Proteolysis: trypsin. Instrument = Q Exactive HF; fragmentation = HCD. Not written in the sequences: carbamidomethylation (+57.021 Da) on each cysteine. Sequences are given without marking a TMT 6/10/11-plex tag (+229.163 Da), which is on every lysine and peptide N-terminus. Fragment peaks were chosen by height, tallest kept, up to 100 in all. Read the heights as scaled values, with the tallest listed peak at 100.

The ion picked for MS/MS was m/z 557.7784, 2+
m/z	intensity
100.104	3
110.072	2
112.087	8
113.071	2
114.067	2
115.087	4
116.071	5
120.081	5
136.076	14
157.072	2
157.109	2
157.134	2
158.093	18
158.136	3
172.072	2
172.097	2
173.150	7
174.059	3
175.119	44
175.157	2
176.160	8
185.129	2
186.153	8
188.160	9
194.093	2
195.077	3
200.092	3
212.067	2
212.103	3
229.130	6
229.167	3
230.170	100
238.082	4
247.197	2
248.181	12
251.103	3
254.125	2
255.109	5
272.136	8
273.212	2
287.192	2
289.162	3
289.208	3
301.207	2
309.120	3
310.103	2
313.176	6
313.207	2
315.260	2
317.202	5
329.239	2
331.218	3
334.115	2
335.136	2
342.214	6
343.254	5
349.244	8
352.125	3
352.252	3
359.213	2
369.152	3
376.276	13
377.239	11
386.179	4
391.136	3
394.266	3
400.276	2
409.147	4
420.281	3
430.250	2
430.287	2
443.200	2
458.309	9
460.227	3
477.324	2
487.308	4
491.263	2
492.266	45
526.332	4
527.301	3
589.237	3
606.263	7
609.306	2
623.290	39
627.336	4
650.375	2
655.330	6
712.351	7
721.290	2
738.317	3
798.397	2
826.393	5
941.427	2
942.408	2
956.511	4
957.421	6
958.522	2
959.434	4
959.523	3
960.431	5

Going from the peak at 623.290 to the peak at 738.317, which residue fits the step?
Difference 115.027, in line with aspartate (D) (residue mass 115.027).

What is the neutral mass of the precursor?
It is 1113.542 Da, since (m/z − 1.00728) × 2 gives that value.

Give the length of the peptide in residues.
Residue count: 7.

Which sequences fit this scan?
FDYGNNR
Est. probability: 99%

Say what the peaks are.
{"y1 +R": 175.12, "y2 +N": 289.16, "y4 +GN": 460.23, "y5 +Y": 623.29, "y6 +D": 738.32, "b1 +F": 377.24, "b2 +D": 492.27, "b3 +Y": 655.33, "b4 +G": 712.35, "b5 +N": 826.39, "y1-H2O": 157.11, "y1-NH3": 158.09, "y2-NH3": 272.14, "y3-NH3": 386.18, "y4-NH3": 443.20, "y5-NH3": 606.26, "y6-NH3": 721.29, "a1": 349.24, "a3": 627.34, "a5": 798.40, "int YGN": 335.14, "imm. R-NH3": 112.09, "imm. F": 120.08, "imm. Y": 136.08, "intact tag": 230.17}

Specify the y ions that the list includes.
y1, y2, y4, y5 and y6.

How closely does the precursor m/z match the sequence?
The mass error is +1.5 ppm, as the calculated m/z is 557.7776.

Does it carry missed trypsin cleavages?
None were missed.

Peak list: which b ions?
b1, b2, b3, b4 and b5.